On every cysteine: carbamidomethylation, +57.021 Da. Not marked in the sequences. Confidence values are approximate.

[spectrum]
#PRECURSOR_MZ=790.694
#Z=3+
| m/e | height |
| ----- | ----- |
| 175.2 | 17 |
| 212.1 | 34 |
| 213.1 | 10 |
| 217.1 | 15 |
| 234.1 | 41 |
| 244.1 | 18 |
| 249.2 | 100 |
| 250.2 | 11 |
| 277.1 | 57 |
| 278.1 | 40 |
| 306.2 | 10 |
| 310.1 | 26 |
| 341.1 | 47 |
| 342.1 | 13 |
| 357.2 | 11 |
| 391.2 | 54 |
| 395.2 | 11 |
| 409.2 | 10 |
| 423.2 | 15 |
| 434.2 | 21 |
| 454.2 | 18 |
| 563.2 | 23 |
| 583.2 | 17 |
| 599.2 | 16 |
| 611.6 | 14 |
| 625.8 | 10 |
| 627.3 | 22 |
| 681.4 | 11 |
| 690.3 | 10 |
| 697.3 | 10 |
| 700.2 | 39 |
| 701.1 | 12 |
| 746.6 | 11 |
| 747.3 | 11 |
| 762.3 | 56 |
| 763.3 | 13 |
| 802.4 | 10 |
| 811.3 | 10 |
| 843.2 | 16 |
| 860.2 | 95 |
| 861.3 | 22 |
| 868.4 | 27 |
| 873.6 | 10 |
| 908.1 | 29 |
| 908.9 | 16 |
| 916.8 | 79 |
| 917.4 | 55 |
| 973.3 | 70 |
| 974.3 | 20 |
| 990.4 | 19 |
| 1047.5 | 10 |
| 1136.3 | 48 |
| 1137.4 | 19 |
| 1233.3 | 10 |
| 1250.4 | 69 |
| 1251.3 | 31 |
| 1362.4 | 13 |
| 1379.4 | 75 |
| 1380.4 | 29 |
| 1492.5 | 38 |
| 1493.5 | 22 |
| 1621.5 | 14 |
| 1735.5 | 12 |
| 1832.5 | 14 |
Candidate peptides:
1) LYNFPNELENYLCHEQMR 99%
Chemical formula: C104H152N28O32S2
Calculated mass: 2369.0569 Da
Bonds covered: 16 of 17
Observed mass: 2369.060 Da
Order not fixed by the main ion series: L1-Y2
Peak annotations:
- 175.2: y1
- 306.2: y2
- 434.2: y3
- 563.2: y4
- 700.2: y5
- 860.2: y6
- 973.3: y7
- 1136.3: y8
- 1250.4: y9
- 625.8: y9²⁺
- 1379.4: y10
- 1492.5: y11
- 1621.5: y12
- 811.3: y12²⁺
- 1735.5: y13
- 868.4: y13²⁺
- 1832.5: y14
- 916.8: y14²⁺
- 611.6: y14³⁺
- 990.4: y15²⁺
- 1047.5: y16²⁺
- 277.1: b2
- 391.2: b3
- 843.2: y6-NH3
- 1362.4: y10-NH3
- 681.4: y10-H2O²⁺
- 802.4: y12-H2O²⁺
- 249.2: a2
- 690.3: y10²⁺ or b11-H2O²⁺
- 746.6: y11²⁺ or b12-H2O²⁺
- 701.1: y5+i
- 861.3: y6+i
- 974.3: y7+i
- 1137.4: y8+i
- 1251.3: y9+i
- 1380.4: y10+i
- 1493.5: y11+i

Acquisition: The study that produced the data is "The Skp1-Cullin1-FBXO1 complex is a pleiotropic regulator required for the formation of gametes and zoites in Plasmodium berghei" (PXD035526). The sample was taken from Plasmodium berghei anka. The fragment scans are low resolution (about ±0.5 m/z).